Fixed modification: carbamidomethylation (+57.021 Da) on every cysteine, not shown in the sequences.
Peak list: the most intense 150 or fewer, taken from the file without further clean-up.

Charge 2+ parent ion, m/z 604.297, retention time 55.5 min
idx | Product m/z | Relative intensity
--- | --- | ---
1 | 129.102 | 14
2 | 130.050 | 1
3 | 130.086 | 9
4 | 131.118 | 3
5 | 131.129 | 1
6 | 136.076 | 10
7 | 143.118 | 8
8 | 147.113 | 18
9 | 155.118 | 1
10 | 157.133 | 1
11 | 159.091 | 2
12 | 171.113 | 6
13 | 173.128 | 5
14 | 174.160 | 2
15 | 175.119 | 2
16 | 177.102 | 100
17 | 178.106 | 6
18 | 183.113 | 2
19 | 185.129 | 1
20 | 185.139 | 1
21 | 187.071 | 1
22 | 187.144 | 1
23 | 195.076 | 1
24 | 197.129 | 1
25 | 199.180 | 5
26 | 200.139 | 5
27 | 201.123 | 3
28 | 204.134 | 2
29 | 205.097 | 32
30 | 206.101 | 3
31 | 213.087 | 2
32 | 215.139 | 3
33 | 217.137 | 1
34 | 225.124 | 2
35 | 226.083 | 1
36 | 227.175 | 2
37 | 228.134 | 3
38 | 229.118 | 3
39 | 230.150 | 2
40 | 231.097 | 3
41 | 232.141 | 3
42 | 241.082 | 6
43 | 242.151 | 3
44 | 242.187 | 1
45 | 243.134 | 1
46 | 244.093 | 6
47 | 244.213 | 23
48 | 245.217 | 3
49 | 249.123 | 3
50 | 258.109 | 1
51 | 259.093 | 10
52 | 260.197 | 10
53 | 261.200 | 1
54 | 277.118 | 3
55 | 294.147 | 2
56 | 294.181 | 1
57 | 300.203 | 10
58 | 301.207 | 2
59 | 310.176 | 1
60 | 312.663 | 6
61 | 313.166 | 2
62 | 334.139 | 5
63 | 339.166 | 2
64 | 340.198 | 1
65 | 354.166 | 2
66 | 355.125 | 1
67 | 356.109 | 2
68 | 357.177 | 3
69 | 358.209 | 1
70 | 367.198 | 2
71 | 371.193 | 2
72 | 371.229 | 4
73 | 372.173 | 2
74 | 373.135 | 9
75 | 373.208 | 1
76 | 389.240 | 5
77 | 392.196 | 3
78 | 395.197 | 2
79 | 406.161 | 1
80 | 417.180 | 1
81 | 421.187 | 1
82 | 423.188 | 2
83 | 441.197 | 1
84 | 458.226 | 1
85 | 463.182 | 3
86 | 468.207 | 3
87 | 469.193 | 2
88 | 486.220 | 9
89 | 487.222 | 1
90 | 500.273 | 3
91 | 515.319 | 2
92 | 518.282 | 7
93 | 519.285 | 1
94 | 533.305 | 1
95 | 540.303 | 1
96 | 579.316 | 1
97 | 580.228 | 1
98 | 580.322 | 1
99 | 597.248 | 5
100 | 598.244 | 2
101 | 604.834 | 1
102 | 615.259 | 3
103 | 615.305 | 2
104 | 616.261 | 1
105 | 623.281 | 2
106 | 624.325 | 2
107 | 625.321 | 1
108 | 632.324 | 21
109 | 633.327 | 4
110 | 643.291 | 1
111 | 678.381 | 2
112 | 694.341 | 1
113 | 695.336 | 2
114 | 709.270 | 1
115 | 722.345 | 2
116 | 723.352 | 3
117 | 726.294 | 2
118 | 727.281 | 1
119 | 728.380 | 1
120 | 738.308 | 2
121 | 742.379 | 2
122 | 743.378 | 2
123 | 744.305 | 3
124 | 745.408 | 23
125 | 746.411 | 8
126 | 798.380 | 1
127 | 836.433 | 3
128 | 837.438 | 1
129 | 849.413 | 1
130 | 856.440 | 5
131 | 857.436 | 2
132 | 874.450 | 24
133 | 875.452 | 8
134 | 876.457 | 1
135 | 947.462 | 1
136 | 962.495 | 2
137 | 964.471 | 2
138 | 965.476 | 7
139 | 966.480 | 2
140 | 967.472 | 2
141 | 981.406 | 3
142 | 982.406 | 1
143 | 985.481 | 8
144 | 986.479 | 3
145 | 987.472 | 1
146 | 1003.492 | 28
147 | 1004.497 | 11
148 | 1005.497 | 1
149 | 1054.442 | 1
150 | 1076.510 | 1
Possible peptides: {"GFEELNEEIK": "very high"}
Modified residues: none | Elemental formula: C53H82N12O20 | Calculated mass: 1206.5768 Da | Explained intensity: 66% | Backbone bonds with an ion: 8 of 9 | Protein: proton-translocating NAD(P)(+) transhydrogenase (EHI_014030, A0A8U0WPM4) | Taxon: Entamoeba histolytica | Stretches of unproven order: G1-F2
Peak annotations: y1-H2O 129.102, y1-NH3 130.086, y1 147.113, a2 177.102, a2+i 178.106, int. LN-CO 200.139, b2 205.097, b2+i 206.101, int. EL-CO 215.139, int. EL-H2O 225.124, int. NE-H2O 226.083, int. LN 228.134, int. EE-CO 231.097, int. EE-H2O 241.082, y2-H2O 242.187, int. EL 243.134, int. NE 244.093, int. FE-CO 249.123, int. EE 259.093, y2 260.197, y2+i 261.200, int. FE 277.118, b3 334.139, int. ELN-H2O 339.166, int. EEL-H2O 354.166, int. NEE-H2O 355.125, int. ELN 357.177, y3-H2O 371.229, int. EEL 372.173, int. NEE 373.135, y6^2 373.208, y3 389.240, int. FEE 406.161, b4 463.182, int. EELN 486.220, int. EELN+i 487.222, y4-H2O 500.273, y4 518.282, y4+i 519.285, y5 632.324, y5+i 633.327, y6-NH3 728.380, y6 745.408, y6+i 746.411, y7-H2O 856.440, y7-H2O+i 857.436, y7 874.450, y7+i 875.452, y7+2i 876.457, y8-H2O 985.481, y8-H2O+i 986.479, y8 1003.492, y8+i 1004.497, y8+2i 1005.497

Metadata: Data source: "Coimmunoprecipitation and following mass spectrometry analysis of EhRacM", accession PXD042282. The sample analysed here came from Entamoeba histolytica HM-1:IMSS. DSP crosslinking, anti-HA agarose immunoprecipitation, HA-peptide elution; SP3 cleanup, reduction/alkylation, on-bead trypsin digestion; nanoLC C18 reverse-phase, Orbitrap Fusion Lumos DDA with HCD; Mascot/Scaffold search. Sample details: strain: HM-1:IMSS; material: trophozoites; genotype: empty vector (pEhEx-HA mock); treatment: DSP crosslinking; medium: BIS medium; extract: anti-HA co-immunoprecipitation eluate. Digestion of the proteins employed trypsin. Analysis was carried out on Orbitrap Fusion Lumos.